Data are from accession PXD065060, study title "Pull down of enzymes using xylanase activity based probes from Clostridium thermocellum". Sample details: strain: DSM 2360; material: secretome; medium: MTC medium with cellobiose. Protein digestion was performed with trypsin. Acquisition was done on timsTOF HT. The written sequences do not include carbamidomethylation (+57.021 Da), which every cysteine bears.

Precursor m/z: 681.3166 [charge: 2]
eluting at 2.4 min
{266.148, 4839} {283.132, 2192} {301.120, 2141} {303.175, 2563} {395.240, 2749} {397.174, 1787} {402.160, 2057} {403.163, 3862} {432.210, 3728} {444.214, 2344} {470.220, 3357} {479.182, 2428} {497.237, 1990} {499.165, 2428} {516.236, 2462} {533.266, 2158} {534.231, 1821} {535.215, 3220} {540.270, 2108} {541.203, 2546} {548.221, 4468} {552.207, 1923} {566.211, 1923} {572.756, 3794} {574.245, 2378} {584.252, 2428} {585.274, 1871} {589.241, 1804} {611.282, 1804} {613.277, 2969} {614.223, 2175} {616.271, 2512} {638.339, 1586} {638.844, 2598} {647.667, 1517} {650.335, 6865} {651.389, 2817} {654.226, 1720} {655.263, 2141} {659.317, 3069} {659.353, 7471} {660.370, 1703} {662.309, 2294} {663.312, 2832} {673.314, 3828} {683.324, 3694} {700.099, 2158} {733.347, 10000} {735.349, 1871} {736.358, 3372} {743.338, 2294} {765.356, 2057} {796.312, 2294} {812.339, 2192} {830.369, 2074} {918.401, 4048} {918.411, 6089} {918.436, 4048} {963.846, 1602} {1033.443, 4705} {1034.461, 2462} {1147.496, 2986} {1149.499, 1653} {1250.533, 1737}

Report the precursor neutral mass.
A neutral mass of 1360.619 Da follows from (m/z − 1.00728) × 2.

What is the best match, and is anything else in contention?
ITNDANATEEQR, 0.98

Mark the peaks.
mz,ion
303.175,y2
402.160,int TNDA
444.214,b4
497.237,b5-H2O
574.245,y10 2+
611.282,b6-H2O
616.271,y11-NH3 2+
662.309,y5
733.347,y6
830.369,y7-NH3
918.436,y8
1033.443,y9
1147.496,y10

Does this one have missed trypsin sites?
Missed sites: 0.

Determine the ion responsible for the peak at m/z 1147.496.
At m/z 1147.496 the ion is y10, which denotes the last 10 residues (NDANATEEQR), charge 1+.